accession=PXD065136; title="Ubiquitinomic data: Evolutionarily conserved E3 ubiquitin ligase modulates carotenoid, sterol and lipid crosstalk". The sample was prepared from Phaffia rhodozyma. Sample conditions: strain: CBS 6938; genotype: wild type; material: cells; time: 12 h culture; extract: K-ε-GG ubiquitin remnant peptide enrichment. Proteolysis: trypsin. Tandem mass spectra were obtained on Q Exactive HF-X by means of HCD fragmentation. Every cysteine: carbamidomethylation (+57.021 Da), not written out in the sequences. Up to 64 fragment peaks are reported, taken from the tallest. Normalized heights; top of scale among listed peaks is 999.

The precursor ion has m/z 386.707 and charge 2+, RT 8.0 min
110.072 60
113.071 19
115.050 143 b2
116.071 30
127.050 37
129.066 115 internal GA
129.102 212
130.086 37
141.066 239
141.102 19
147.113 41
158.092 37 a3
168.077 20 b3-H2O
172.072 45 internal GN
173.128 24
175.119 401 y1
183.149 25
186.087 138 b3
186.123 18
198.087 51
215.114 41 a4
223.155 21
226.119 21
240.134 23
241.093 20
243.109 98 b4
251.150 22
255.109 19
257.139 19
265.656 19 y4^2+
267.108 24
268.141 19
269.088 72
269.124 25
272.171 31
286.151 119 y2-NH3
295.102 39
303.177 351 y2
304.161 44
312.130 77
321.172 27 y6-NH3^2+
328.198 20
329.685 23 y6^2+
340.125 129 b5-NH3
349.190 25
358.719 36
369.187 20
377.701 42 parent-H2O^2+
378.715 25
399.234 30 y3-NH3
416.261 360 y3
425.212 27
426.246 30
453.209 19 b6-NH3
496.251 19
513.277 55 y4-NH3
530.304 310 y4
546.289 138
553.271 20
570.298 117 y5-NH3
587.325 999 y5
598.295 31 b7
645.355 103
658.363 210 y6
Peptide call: GGAGNIQR
Est. probability: 0.99
Backbone bonds with an ion: 6 of 7
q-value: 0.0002
Protein: Uncharacterized protein (A0A0F7SU67)
Location: 200-207
Organism: Phaffia rhodozyma
Precursor neutral mass: 771.399 Da